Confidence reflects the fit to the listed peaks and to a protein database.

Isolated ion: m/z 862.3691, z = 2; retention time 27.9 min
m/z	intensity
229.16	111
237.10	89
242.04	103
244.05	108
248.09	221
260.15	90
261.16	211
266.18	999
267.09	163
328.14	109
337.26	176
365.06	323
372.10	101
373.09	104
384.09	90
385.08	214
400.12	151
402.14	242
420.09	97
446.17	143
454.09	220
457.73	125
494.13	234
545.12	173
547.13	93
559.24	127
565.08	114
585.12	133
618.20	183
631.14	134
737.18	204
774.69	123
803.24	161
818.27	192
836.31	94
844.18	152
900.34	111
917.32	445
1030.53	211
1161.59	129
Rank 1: ETDGC(+57.02)MINGDENQLK
Posterior probability: 90%
Modified residues: carbamidomethylation on C5
Formula: C67H110N20O29S2
Precursor mass error: +2.8 ppm
Intensity explained: 29%
Backbone bonds with an ion: 6 of 14
Protein match: Sporulation kinase C (kinC, P39764)
Precursor neutral mass: 1722.724 Da
Stretches of unproven order: E1-C5, G9-D10, E11-Q13, L14-K15
Peaks accounted for:
  260.15 y2+
  631.14 y5+
  803.24 y7+
  402.14 y7++
  917.32 y8+
  1030.53 y9+
  1161.59 y10+
  242.04 y2-H2O+
  900.34 y8-NH3+
  328.14 b3-H2O+
  385.08 b4-H2O+
  545.12 b5-H2O+

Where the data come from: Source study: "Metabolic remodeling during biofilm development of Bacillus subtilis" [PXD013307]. Origin (species): Bacillus subtilis subsp. subtilis NCIB 3610 = ATCC 6051 = DSM 10. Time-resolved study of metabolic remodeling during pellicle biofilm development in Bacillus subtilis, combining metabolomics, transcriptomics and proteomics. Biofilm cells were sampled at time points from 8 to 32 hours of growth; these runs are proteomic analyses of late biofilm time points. Recorded for this sample: strain: NCIB 3610; material: pellicle biofilm cells; time: 28 h. Cleaved with trypsin. Fragmentation by HCD. Fragment m/z values are accurate only to about 0.5.